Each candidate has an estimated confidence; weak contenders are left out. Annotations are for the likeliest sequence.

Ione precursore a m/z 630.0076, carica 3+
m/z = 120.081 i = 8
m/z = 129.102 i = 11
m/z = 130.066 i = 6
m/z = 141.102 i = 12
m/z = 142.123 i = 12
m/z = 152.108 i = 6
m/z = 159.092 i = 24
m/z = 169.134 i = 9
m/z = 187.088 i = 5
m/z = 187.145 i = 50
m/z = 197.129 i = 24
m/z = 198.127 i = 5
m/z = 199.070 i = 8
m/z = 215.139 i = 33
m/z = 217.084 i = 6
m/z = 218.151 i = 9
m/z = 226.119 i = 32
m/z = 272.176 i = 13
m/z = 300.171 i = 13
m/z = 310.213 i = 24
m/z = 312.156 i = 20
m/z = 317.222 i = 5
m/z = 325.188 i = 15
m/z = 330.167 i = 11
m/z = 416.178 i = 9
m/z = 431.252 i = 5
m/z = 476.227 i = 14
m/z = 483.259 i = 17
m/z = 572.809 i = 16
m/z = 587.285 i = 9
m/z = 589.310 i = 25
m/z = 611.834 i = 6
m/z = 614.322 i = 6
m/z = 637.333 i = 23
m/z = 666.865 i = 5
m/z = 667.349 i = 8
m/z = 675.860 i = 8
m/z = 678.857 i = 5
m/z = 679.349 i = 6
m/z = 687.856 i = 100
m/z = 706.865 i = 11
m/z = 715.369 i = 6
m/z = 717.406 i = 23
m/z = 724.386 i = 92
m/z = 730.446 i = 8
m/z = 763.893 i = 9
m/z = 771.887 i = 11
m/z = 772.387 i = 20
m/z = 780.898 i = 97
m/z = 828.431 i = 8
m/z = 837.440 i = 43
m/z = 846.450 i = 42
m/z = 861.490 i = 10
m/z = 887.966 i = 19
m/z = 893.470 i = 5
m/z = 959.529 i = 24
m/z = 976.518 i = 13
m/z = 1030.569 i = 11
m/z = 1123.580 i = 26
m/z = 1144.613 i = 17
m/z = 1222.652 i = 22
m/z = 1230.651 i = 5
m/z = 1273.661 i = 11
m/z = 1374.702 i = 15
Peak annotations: 687.856 y12++, 780.898 y13++, 187.145 a2+, 837.440 y14++, 846.450 y7+, 215.139 b2+, 589.310 y5+, 197.129 b2-H2O+, 310.213 b3-H2O+, 959.529 y8+, 159.092 imm(W), 717.406 y6+, 637.333 y11++, 772.387 y13-NH3++, 887.966 y15++, 1144.613 y10+, 572.809 y10++, 1374.702 y12+, 476.227 y4+, 300.171 internal LW, 272.176 internal LW-CO, 1273.661 y11+, 1030.569 y9+, 771.887 y13-H2O++, 416.178 internal TENA, 120.081 imm(F), 828.431 y7-H2O+, 679.349 y12-NH3++, 678.857 y12-H2O++
Proposed peptide: LTLWTENAIEKIN(-nh3)GRF
Assignment confidence: 70%
Next best: none
Measured neutral mass: 1887.001 Da

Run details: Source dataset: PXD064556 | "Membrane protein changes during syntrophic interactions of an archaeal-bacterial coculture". Species listed for the study: Nitratidesulfovibrio vulgaris str. Hildenborough and Methanococcus maripaludis S2. Sample details: treatment: monoculture; material: whole cells; medium: CCMA medium, anaerobic, 37 °C; time: stationary phase. Cleaved with trypsin. Instrument: Orbitrap Exploris 480, HCD.